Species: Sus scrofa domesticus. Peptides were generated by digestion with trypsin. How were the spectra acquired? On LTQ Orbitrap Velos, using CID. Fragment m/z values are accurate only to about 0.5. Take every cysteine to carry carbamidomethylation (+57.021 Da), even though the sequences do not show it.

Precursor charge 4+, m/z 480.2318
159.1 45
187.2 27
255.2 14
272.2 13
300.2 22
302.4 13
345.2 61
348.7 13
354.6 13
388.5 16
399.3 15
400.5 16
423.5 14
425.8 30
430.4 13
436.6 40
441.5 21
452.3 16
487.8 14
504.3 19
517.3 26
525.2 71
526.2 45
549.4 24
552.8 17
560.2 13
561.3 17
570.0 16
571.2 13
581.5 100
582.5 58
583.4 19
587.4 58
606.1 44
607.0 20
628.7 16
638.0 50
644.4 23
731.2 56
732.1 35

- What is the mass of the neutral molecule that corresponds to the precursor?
  First m/z − 1.00728, then × 4: 1916.898 Da.

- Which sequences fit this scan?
  TGWIGELGAM(ox)RM(ox)PSSHR
Confidence: 99%
Could also be: none in contention

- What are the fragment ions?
  399.3: y3 +SHR | 552.8: y9^2 | 581.5: y10^2 +G | 638.0: y11^2 +L | 425.8: y11^3 | 731.2: y13^2 +GE | 487.8: y13^3 | 587.4: y15^3 +WI | 345.2: b3 +TGW | 644.4: b6 +IGE

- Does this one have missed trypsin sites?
  1 found, after R11.